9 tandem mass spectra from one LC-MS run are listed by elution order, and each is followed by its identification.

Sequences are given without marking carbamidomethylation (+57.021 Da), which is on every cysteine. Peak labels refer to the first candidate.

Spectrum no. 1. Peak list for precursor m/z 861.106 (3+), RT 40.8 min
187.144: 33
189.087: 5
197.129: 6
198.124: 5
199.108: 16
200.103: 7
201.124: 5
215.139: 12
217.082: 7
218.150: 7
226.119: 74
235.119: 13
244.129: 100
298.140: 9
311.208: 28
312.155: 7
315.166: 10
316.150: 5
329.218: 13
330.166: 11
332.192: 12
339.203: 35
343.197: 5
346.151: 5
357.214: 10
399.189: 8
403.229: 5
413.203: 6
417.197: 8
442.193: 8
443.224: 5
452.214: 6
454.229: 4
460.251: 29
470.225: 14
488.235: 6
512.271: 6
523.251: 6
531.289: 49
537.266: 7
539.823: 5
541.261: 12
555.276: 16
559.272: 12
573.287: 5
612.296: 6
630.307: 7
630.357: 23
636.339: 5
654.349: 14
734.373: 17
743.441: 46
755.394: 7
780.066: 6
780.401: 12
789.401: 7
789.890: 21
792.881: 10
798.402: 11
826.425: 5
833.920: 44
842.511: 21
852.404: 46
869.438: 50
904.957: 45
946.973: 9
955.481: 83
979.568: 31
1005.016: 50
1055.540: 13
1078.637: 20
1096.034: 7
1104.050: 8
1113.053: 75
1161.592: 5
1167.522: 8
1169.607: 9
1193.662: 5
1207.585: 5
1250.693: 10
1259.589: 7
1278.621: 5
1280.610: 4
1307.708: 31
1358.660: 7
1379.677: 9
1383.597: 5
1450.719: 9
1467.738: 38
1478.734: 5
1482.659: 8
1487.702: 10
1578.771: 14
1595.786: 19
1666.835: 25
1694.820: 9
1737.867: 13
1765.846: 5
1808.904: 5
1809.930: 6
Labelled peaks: y2 218.150, y3 332.192, y4 403.229, y5 460.251, y6 531.289, y7 630.357, y8 743.441, y9 842.511, y10 979.568, y11 1078.637, y11^2 539.823, y12 1193.662, y13 1250.693, y14 1307.708, y15 1467.738, y15^2 734.373, y16 1595.786, y16^2 798.402, y17 1666.835, y17^2 833.920, y18 1737.867, y18^2 869.438, y19 1808.904, y19^2 904.957, y20^2 955.481, y21^2 1005.016, y22^2 1055.540, y23^2 1113.053, y24^3 780.066, b3 244.129, b4 357.214, b6 573.287, y2-NH3 201.124, y3-NH3 315.166, y5-NH3 443.224, y15-NH3 1450.719, y16-NH3 1578.771, y16-H2O^2 789.401, y16-NH3^2 789.890, y20-NH3^2 946.973, y23-H2O^2 1104.050, b3-H2O 226.119, b4-H2O 339.203, b5-H2O 454.229, b6-H2O 555.276, b8-H2O 755.394, b9-H2O 826.425, a4 329.218, TL-CO internal 187.144, N(+0.98)T-CO internal 189.087, TL-H2O internal 197.129, AQ internal 200.103, TL internal 215.139, N(+0.98)T internal 217.082, N(+0.98)TV-H2O internal 298.140, TLN(+0.98)-H2O internal 312.155, N(+0.98)TV internal 316.150, TLN(+0.98) internal 330.166, VTAA internal 343.197, N(+0.98)TVT internal 417.197, y24^3 13C 780.401
Shortlist:
1) AATLN(+0.98)TVTAAAQCGGDVHVLVAGANAK (99%)

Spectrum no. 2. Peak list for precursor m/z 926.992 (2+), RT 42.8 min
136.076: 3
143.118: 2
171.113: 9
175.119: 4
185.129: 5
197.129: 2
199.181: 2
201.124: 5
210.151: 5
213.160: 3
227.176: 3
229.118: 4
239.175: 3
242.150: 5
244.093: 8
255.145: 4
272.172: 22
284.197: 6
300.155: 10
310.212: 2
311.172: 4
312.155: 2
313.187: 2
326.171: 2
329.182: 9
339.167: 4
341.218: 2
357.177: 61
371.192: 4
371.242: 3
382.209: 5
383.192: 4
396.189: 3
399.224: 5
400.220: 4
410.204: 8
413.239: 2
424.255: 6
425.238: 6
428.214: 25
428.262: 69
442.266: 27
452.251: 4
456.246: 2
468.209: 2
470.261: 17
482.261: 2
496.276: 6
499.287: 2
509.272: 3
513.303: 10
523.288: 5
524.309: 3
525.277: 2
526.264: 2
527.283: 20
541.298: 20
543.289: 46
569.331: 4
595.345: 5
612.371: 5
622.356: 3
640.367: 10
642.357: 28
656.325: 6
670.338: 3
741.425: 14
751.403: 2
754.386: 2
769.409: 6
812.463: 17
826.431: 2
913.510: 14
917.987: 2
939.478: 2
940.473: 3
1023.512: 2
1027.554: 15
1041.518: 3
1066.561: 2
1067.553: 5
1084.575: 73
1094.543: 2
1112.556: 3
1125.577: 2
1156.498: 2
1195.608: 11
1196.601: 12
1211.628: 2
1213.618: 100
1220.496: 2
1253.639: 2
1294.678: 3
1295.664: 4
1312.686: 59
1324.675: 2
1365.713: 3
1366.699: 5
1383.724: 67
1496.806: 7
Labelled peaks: y1 175.119, y2 272.172, y3 371.242, y4 428.262, y5 543.289, y6 642.357, y7 741.425, y8 812.463, y9 913.510, y10 1027.554, y11 1084.575, y12 1213.618, y13 1312.686, y14 1383.724, y15 1496.806, b2 171.113, b3 242.150, b4 357.177, b5 470.261, b6 541.298, b7 640.367, b8 769.409, b9 826.431, b10 940.473, b11 1041.518, b12 1112.556, b13 1211.628, y2-NH3 255.145, y5-NH3 526.264, y11-H2O 1066.561, y11-NH3 1067.553, y12-H2O 1195.608, y12-NH3 1196.601, y13-H2O 1294.678, y13-NH3 1295.664, y14-H2O 1365.713, y14-NH3 1366.699, b4-H2O 339.167, b5-H2O 452.251, b6-H2O 523.288, b7-H2O 622.356, b8-H2O 751.403, b11-H2O 1023.512, b12-H2O 1094.543, a2 143.118, a4 329.182, a5 442.266, a6 513.303, a7 612.371, parent-H2O^2 917.987, IA internal 185.129, VP internal 197.129, DI-CO internal 201.124, DI internal 229.118, GAD internal 244.093, IAV internal 284.197, ADI internal 300.155, ADIA internal 371.192, DIAV internal 399.224, IAVE internal 413.239
Shortlist:
1) LGADIAVEGNTAVVN(+0.98)GVPR (99%)

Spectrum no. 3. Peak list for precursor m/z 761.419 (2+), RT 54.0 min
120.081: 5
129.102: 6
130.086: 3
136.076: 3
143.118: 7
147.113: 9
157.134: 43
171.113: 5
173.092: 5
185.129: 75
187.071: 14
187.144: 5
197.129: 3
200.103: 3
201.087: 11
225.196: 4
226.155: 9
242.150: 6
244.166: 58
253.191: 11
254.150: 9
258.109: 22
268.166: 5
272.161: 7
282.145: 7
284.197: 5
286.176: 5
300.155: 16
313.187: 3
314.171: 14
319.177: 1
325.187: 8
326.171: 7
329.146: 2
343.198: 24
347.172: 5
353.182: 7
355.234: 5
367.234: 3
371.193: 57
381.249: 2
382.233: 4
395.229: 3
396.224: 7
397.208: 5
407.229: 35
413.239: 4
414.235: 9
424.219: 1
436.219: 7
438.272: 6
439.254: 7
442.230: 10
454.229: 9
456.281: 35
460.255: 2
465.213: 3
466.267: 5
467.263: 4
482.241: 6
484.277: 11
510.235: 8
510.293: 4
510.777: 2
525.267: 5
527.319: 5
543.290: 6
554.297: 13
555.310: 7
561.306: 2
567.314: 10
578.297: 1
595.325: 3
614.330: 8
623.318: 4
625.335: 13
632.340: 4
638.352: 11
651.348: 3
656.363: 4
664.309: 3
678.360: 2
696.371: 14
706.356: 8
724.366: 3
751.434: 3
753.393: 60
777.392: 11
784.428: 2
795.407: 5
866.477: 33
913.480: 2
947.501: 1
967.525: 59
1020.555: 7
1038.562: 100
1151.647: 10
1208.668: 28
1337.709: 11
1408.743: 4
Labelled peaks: y1 147.113, y2 244.166, y3 407.229, y4 554.297, y5 625.335, y6 696.371, y7 753.393, y8 866.477, y9 967.525, y10 1038.562, y11 1151.647, y12 1208.668, y13 1337.709, y14 1408.743, b2 185.129, b3 314.171, b4 371.193, b5 484.277, b6 555.310, b7 656.363, y1-H2O 129.102, y1-NH3 130.086, y2-H2O 226.155, y10-H2O 1020.555, y10-H2O^2 510.777, b4-H2O 353.182, b5-H2O 466.267, b7-H2O 638.352, b8-H2O 751.434, a2 157.134, a3 286.176, a4 343.198, a5 456.281, a6 527.319, GI-CO internal 143.118, GI internal 171.113, AT internal 173.092, EG internal 187.071, GAA internal 200.103, AE internal 201.087, GIA internal 242.150, TIG-H2O internal 254.150, AEG internal 258.109, TIG internal 272.161, EGI-H2O internal 282.145, EGI internal 300.155, IGAA internal 313.187, GAAF internal 347.172, imm(F) 120.081, imm(Y) 136.076
Shortlist:
1) LAEGIATIGAAFYPK (99%)

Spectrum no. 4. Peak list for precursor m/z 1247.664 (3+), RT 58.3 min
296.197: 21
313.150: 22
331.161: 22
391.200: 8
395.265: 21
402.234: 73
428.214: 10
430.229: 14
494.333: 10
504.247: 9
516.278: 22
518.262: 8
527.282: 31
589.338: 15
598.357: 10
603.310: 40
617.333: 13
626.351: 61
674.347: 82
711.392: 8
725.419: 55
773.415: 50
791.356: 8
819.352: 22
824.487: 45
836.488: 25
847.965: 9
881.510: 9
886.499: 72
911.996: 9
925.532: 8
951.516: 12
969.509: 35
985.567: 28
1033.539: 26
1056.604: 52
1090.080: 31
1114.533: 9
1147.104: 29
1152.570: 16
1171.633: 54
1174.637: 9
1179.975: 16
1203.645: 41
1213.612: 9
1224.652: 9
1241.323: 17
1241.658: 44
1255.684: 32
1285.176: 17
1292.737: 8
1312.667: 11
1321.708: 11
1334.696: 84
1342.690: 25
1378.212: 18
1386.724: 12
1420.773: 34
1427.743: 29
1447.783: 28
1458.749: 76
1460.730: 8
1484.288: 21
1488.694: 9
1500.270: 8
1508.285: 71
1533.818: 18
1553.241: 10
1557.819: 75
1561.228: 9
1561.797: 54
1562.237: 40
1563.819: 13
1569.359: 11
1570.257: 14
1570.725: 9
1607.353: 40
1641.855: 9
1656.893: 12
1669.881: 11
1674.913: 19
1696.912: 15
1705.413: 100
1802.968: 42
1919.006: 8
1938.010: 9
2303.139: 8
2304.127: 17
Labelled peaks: y4 402.234, y5 516.278, y6 603.310, y7 674.347, y8 773.415, y9 886.499, y10 985.567, y11 1056.604, y12 1171.633, y13 1334.696, y14 1447.783, y16 1674.913, y18 1802.968, y28^2 1386.724, y30^2 1458.749, y31^2 1508.285, y32^2 1557.819, y33^2 1607.353, y34^2 1656.893, y35^2 1705.413, y36^3 1179.975, b3 331.161, b4 428.214, b5 527.282, b6 626.351, b7 725.419, b8 824.487, b9 881.510, b12 1255.684, b17^2 847.965, b19^2 911.996, b20 1938.010, b20^2 969.509, b22^2 1033.539, b23^2 1090.080, b24^2 1147.104, b25^2 1203.645, b26^2 1285.176, b27^2 1342.690, b28^2 1378.212, b29^2 1427.743, b30^2 1484.288, b31^2 1533.818, b34^2 1669.881, y35-NH3^2 1696.912, b3-H2O 313.150, b10-NH3 951.516, b16-H2O 1563.819, a6 598.357, parent-H2O^3 1241.323, parent-NH3^3 1241.658, PVV internal 296.197, NLY internal 391.200, PVVV internal 395.265, PVVVV internal 494.333
Shortlist:
1) SDKPVVVVGSMRPGTALGADGALNLYDAVLVASNPASK isolated at M+1 (99%)

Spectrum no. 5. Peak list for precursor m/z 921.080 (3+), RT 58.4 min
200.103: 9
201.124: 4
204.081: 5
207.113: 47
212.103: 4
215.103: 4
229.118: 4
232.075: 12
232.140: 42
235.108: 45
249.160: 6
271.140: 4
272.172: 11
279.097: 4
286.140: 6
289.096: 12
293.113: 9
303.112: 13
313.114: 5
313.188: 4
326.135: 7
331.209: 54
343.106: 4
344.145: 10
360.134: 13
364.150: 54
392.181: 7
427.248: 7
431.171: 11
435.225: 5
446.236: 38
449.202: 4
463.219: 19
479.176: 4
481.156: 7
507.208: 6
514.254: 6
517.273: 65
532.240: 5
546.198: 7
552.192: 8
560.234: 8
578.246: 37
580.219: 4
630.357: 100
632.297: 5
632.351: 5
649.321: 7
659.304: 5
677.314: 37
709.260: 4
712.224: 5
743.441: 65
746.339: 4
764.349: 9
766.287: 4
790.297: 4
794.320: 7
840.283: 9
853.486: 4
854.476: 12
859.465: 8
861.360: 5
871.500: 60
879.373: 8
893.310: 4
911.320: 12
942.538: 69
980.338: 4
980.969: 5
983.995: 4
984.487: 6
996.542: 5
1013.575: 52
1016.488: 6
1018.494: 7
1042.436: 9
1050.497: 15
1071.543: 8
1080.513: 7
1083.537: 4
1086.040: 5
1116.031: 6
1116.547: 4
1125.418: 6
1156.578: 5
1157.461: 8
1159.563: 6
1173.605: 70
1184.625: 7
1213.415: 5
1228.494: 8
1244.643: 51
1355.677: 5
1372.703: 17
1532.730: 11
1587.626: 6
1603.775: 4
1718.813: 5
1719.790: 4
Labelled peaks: y2 232.140, y3 331.209, y4 446.236, y5 517.273, y6 630.357, y7 743.441, y8 871.500, y9 942.538, y10 1013.575, y11 1173.605, y12 1244.643, y13 1372.703, y14 1532.730, y15 1603.775, b2 235.108, b3 364.150, b4 463.219, b5 578.246, b6 677.314, b7 764.349, b8 879.373, b9 1042.436, b10 1157.461, b11 1228.494, b14 1587.626, y8-H2O 853.486, y8-NH3 854.476, y8-H2O^2 427.248, y10-NH3 996.542, y11-NH3 1156.578, y13-NH3 1355.677, b5-H2O 560.234, b6-H2O 659.304, b7-H2O 746.339, b8-H2O 861.360, a2 207.113, a4 435.225, a6 649.321, QA internal 200.103, EV-CO internal 201.124, AC-CO internal 204.081, VD internal 215.103, EV internal 229.118, AC internal 232.075, AAQ internal 271.140, DY internal 279.097, ADV internal 286.140, CQ internal 289.096, YE internal 293.113, ACA internal 303.112, AQI internal 313.188, EVD-H2O internal 326.135, EVD internal 344.145, ACQ internal 360.134, YEV internal 392.181, ACQA internal 431.171, SDYD internal 481.156, YEVD internal 507.208
Shortlist:
1) AYEVDVSDYDACQACAAQILADVGR isolated at M+1 (99%)

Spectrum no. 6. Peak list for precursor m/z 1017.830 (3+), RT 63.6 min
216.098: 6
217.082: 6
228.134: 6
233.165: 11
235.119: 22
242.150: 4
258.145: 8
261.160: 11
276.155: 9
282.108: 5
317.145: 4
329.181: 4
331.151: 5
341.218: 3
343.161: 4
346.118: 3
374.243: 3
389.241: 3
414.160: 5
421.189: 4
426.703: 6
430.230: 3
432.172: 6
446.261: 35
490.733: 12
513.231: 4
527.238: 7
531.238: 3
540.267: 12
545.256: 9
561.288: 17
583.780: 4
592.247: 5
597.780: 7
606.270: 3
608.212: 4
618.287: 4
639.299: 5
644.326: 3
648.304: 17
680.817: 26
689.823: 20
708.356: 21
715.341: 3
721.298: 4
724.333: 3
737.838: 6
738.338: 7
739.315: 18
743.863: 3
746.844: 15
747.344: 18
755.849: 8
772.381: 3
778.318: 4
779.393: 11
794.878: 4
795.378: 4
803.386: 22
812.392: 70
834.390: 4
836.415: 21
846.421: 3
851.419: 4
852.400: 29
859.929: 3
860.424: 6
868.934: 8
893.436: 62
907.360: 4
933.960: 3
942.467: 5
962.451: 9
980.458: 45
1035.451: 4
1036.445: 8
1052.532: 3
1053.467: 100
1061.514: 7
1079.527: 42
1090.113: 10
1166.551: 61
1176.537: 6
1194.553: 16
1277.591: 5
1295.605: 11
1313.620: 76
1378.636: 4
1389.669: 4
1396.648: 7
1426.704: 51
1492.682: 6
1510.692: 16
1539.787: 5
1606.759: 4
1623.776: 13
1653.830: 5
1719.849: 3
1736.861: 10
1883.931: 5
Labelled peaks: y2 276.155, y3 389.241, y4 446.261, y5 561.288, y6 708.356, y7 779.393, y8 836.415, y9 893.436, y10 1053.467, y10^2 527.238, y11 1166.551, y11^2 583.780, y12 1313.620, y13 1426.704, y14 1539.787, y15 1653.830, b2 235.119, b5 592.247, b6 739.315, b7 852.400, b7^2 426.703, b8 980.458, b8^2 490.733, b9 1079.527, b9^2 540.267, b10 1194.553, b10^2 597.780, b11 1295.605, b11^2 648.304, b12 1396.648, b13 1510.692, b13^2 755.849, b14 1623.776, b14^2 812.392, b15 1736.861, b15^2 868.934, b16 1883.931, b16^2 942.467, y2-H2O 258.145, y10-H2O 1035.451, y10-NH3 1036.445, b3-H2O 331.151, b6-H2O 721.298, b7-H2O 834.390, b8-H2O 962.451, b9-H2O 1061.514, b10-H2O 1176.537, b11-H2O 1277.591, b11-H2O^2 639.299, b12-H2O 1378.636, b12-H2O^2 689.823, b13-H2O 1492.682, b13-H2O^2 746.844, b13-NH3^2 747.344, b14-NH3 1606.759, b14-H2O^2 803.386, b15-NH3 1719.849, b15-H2O^2 859.929, b15-NH3^2 860.424, b16-NH3^2 933.960, TN internal 216.098, DT internal 217.082, QV internal 228.134, FL-CO internal 233.165, LQ internal 242.150, FL internal 261.160, TTN internal 317.145, TNI internal 329.181, LQV internal 341.218, QVD internal 343.161, CGGA internal 346.118, ILF internal 374.243, FIC internal 421.189, TTNI internal 430.230, DTTN internal 432.172, PNQDFL internal 715.341
Shortlist:
1) HPNQDFLQVDTTNILFICGGAFDGLEK isolated at M+2 (99%)

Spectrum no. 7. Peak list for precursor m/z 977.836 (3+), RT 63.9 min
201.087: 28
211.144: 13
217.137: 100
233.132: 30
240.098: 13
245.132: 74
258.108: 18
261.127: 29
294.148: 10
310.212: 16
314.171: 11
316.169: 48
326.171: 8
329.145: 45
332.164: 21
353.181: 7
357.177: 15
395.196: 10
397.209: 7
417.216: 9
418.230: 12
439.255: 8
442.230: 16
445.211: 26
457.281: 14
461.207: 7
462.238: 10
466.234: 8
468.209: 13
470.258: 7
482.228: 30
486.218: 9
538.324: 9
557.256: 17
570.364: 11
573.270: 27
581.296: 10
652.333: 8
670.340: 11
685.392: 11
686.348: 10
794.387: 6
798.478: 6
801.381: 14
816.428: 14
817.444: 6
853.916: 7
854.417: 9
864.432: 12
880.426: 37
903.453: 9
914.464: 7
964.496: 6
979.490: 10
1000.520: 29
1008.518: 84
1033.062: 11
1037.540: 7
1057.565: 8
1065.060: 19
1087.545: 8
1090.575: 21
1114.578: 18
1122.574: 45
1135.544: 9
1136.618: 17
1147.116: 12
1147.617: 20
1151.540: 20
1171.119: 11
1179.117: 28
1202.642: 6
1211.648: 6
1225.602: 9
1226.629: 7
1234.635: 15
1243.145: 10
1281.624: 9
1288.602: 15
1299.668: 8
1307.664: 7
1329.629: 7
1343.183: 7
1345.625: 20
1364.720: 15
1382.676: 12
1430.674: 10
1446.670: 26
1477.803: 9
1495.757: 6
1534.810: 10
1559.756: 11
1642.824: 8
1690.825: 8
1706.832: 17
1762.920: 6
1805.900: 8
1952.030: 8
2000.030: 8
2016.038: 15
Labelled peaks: y2 294.148, y3 395.196, y4 482.228, y5 581.296, y6 652.333, y8 880.426, y9 979.490, y11 1151.540, y12 1288.602, y13 1345.625, y14 1446.670, y15 1559.756, y16 1706.832, y16^2 853.916, y17 1805.900, y17^2 903.453, y19 2016.038, y19^2 1008.518, y20^2 1065.060, y21^2 1122.574, y22^2 1179.117, y23^2 1243.145, y24^2 1307.664, y25^2 1343.183, b2 245.132, b3 316.169, b4 445.211, b5 573.270, b6 686.348, b7 801.381, b8 914.464, y4-CH4SO 418.230, y8-CH4SO 816.428, y11-CH4SO 1087.545, y13-CH4SO 1281.624, y14-CH4SO 1382.676, y15-CH4SO 1495.757, y16-CH4SO 1642.824, y19-CH4SO 1952.030, y20-CH4SO^2 1033.062, y21-CH4SO^2 1090.575, y22-CH4SO^2 1147.116, y23-NH3^2 1234.635, a2 217.137, a4 417.216, AE internal 201.087, IP internal 211.144, EQ-H2O internal 240.098, EQ internal 258.108, PIV internal 310.212, LAE internal 314.171, DIP internal 326.171, AEQ internal 329.145, QID internal 357.177, IDIP internal 439.255, LAEQ internal 442.230, PIVF internal 457.281, QIDI internal 470.258, EQID internal 486.218, PIVFI internal 570.364, y16^2 13C 854.417, y22-CH4SO^2 13C 1147.617
Shortlist:
1) MLAEQIDIPIVFITGHGDVPMAVSTM(+15.99)K isolated at M+2 (99%)

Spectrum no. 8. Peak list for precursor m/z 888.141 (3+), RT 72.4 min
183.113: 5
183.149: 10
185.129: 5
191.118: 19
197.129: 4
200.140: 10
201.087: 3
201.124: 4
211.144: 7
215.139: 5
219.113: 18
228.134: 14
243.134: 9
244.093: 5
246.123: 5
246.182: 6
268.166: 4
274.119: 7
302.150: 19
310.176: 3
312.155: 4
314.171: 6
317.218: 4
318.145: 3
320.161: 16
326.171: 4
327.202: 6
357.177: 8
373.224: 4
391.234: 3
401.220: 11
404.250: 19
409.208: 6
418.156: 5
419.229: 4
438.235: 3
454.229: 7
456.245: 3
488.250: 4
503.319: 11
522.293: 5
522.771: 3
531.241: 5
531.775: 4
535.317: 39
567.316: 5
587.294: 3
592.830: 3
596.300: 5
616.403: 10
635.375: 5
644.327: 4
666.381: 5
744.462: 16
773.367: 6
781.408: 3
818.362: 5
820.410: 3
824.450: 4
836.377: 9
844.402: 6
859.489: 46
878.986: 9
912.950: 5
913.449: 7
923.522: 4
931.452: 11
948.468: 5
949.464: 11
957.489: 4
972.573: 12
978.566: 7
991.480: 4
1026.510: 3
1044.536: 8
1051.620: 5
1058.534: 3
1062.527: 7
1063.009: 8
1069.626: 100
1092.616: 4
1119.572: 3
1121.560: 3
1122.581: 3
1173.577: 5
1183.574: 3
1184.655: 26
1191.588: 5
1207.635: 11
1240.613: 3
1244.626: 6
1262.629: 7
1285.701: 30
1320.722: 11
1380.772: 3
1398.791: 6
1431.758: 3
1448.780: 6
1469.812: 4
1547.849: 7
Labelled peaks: y2 246.182, y3 317.218, y4 404.250, y5 503.319, y6 616.403, y7 744.462, y8 859.489, y9 972.573, y10 1069.626, y10^2 535.317, y11 1184.655, y11^2 592.830, y12 1285.701, y13 1398.791, y14 1469.812, b2 219.113, b3 320.161, b4 419.229, b8 836.377, b9 949.464, b11 1191.588, b12 1262.629, y10-H2O 1051.620, y13-H2O 1380.772, b3-H2O 302.150, b4-H2O 401.220, b5-H2O 488.250, b8-H2O 818.362, b9-H2O 931.452, b10-H2O 1044.536, b11-H2O 1173.577, b12-H2O 1244.626, a2 191.118, a4 391.234, TV-H2O internal 183.113, PL-CO internal 183.149, AL internal 185.129, LT-H2O internal 197.129, EA internal 201.087, TV internal 201.124, PL internal 211.144, LT internal 215.139, EI internal 243.134, NE internal 244.093, LEA internal 314.171, DPL internal 326.171, NEI internal 357.177, SSNE internal 418.156, PLN(+0.98)Q internal 454.229, N(+0.98)QIV internal 456.245, PLN(+0.98)QI internal 567.316, PLN(+0.98)QIV internal 666.381
Shortlist:
1) AFTVSSNEILEALTDPLN(+0.98)QIVSAVK isolated at M+2 (90%)

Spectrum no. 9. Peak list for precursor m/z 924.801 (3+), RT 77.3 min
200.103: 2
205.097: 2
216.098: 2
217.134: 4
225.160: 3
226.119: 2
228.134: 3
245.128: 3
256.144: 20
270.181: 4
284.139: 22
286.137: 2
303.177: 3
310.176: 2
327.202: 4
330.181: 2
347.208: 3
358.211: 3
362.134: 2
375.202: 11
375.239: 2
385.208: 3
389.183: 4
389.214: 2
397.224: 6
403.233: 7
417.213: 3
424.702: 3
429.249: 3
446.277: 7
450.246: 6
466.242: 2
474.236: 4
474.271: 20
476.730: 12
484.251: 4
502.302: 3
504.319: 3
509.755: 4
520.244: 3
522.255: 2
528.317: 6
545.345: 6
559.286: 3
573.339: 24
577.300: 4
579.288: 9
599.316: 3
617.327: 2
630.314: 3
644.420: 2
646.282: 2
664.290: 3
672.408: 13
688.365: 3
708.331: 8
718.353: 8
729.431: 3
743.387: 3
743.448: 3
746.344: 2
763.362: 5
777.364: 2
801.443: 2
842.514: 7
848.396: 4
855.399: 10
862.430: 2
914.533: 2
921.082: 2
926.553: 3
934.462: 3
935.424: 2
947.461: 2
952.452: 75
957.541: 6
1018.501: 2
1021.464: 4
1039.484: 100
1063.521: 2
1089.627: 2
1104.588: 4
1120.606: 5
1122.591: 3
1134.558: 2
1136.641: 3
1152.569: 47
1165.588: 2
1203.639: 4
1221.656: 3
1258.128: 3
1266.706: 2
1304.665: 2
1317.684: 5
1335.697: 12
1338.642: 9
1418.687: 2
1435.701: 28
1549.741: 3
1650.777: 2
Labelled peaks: y2 303.177, y3 450.246, y4 579.288, y5 708.331, y6 855.399, y7 952.452, y7^2 476.730, y8 1039.484, y8^2 520.244, y9 1152.569, y10 1338.642, y11 1435.701, y11^2 718.353, y12 1549.741, y13 1650.777, b3 270.181, b4 327.202, b5 474.271, b6 573.339, b7 672.408, b8 729.431, b9 842.514, b10 957.541, b11 1120.606, b12 1221.656, b13 1335.697, y7-NH3 935.424, y8-H2O 1021.464, y9-H2O 1134.558, b12-H2O 1203.639, b13-H2O 1317.684, a5 446.277, a6 545.345, GF internal 205.097, TN internal 216.098, PF-CO internal 217.134, AVG internal 228.134, PF internal 245.128, PW-CO internal 256.144, PW internal 284.139, GLD internal 286.137, AVGF internal 375.202, VGLD internal 385.208, PWL internal 397.224, VGFV internal 403.233
Shortlist:
1) VAVGFVVGLDYTNPWLSPFEEFQR isolated at M+2 (99%)

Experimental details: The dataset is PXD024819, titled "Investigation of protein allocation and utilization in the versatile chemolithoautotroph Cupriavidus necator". The biological source of the sample is Cupriavidus necator H16. The study asks how the chemolithoautotroph Cupriavidus necator H16 allocates its proteome across growth conditions. Cells were grown in chemostats limited by fructose, formate, succinate or ammonium, with the dilution (growth) rate raised stepwise from 0.05 to 0.25 per hour. Steady-state proteomes were quantified label-free and used to constrain a resource balance analysis model. Experimental condition: strain: H16 (DSM 428); genome: GCA_000009285.2; material: whole cells; setting: chemostat steady state; medium: minimal medium, ammonium limitation (fructose carbon source); dilution rate: 0.25 per hour. Peptides were produced with trypsin as the protease. These are HCD spectra acquired on Q Exactive HF.